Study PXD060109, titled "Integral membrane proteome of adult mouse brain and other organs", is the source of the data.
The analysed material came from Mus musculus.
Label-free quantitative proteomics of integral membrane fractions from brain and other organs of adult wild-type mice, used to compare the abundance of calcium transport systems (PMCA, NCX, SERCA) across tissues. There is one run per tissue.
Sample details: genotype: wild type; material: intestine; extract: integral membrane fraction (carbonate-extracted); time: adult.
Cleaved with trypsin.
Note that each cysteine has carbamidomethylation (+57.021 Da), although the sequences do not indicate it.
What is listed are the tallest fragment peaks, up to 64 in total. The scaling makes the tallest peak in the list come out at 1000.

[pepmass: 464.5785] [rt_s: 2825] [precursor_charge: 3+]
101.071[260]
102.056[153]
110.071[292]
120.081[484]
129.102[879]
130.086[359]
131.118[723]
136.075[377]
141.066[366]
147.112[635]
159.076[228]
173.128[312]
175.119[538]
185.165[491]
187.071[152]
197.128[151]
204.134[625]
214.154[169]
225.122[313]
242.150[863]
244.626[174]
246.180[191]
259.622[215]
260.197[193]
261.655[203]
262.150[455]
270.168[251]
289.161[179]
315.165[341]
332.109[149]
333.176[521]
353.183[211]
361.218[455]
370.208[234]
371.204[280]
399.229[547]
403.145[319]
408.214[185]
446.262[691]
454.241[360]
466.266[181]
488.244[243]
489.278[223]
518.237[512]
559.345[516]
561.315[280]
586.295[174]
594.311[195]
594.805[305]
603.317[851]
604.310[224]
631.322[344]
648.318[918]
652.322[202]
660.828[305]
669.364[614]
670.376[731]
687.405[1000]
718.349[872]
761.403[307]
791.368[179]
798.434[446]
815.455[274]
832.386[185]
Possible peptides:
1. KQNM(ox)ILSDEAVK (confidence 99%)
Mods: oxidation on M4
Backbone bonds with an ion: 7 of 11
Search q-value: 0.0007
Source protein: Transport and Golgi organization protein 1 homolog (Mia3, Q8BI84)
Location: 1280-1291
Precursor neutral mass: 1390.714 Da
Peak identities: 101.071 is imm. Q | 102.056 is imm. E | 129.102 is y1-H2O+ | 130.086 is y1-NH3+ | 147.112 is y1+ | 246.180 is y2+ | 259.622 is b4++ | 332.109 is int. SDE | 371.204 is b3+ | 403.145 is int. SDEA | 446.262 is y4+ | 454.241 is b4-CH4SO+ | 518.237 is b4+ | 631.322 is b5+ | 648.318 is y6+ | 761.403 is y7+
Likely also present: IQQIIEGK [z=2] - 204.134 is y2+ | 242.150 is b2+ | 333.176 is y3+ | 370.208 is b3+ | 559.345 is y5+ | 687.405 is y6+ | 815.455 is y7+